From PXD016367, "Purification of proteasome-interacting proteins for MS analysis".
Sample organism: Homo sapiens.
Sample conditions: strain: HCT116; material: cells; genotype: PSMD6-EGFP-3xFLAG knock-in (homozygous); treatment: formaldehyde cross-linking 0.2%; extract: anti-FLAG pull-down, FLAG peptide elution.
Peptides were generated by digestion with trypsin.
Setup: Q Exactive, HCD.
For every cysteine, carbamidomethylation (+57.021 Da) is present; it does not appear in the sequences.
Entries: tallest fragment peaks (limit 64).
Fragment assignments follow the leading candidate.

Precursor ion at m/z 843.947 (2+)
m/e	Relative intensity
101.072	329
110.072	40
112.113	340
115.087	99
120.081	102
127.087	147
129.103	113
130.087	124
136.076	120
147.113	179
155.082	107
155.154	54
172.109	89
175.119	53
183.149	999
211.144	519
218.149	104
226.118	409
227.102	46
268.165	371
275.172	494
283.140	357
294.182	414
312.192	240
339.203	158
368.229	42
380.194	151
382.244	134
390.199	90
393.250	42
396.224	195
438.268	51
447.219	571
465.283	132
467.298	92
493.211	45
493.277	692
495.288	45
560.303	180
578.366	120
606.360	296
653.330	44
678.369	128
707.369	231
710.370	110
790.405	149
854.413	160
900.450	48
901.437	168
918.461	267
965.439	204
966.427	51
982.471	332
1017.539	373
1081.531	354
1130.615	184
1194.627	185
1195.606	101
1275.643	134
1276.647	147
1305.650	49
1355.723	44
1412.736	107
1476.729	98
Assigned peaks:
| m/z | ion |
|---|---|
| 147.11 | y1 |
| 218.15 | y2 |
| 275.17 | y3 |
| 390.20 | y4 |
| 447.22 | y5 |
| 560.30 | y6 |
| 707.37 | y7 |
| 854.41 | y8 |
| 982.47 | y9 |
| 1081.53 | y10 |
| 1194.63 | y11 |
| 710.37 | y13^2+ |
| 1476.73 | y14 |
| 211.14 | b2 |
| 268.17 | b3 |
| 493.28 | b5 |
| 606.36 | b6 |
| 1412.74 | b13 |
| 129.10 | y1-H2O |
| 130.09 | y1-NH3 |
| 790.41 | y8-CH4SO |
| 965.44 | y9-NH3 |
| 1017.54 | y10-CH4SO |
| 1130.62 | y11-CH4SO |
| 1305.65 | y12-NH3 |
| 653.33 | y12-NH3^2+ |
| 678.37 | y13-CH4SO^2+ |
| 112.11 | a1 |
| 183.15 | a2 |
| 465.28 | a5 |
| 578.37 | a6 |
| 127.09 | internal-GP-CO |
| 155.08 | internal-GP |
| 226.12 | internal-PQ |
| 283.14 | internal-GPQ |
| 339.20 | internal-PQL |
| 396.22 | internal-GPQL |
| 101.07 | imm Q |
| 120.08 | imm F |
Suggested sequence: (+26)-LAGPQLVQM(ox)FIGDGAK
Assignment confidence: fairly confident, 90%
Monoisotopic mass: 1685.8811 Da | Bond coverage: 13 of 15 | Species: Homo sapiens | Neutral mass: 1685.879 Da